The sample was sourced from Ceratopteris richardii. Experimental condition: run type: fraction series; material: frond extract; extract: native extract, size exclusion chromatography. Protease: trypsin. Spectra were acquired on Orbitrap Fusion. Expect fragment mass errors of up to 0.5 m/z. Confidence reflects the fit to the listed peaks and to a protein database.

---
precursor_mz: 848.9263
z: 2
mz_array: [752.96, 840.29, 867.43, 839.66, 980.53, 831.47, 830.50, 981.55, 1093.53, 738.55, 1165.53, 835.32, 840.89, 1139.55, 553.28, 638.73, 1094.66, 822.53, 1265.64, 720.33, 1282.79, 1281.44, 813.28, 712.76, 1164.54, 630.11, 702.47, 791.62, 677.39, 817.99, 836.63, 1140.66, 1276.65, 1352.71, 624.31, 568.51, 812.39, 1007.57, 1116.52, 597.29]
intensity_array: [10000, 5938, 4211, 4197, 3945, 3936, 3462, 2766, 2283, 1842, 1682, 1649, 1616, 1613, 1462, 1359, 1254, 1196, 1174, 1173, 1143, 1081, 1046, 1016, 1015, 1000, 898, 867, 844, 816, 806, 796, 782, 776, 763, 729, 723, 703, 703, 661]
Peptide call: C[Carbamidomethyl]PSSTAILENAHGLAR, 0.99
Mods: carbamidomethylation on C1; Precursor mass error: +1.1 ppm; Bonds covered: 10 of 15; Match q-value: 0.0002; Protein: Fructose-bisphosphate aldolase (KP509_21G074600, A0A8T2SEK4); Location: 197-212; Neutral mass: 1695.838 Da; Stretches of unproven order: C1-S3, G13-R16
Fragment assignments: 553.28 y5, 624.31 y6, 720.33 y7-H2O or y14++, 738.55 y7, 812.39 b8-H2O, 830.50 b8, 840.29 parent-H2O++, 867.43 y8, 980.53 y9, 981.55 y9 iso1, 1093.53 y10, 1094.66 y10 iso1, 1116.52 a11, 1164.54 y11, 1265.64 y12, 1281.44 b12, 1352.71 y13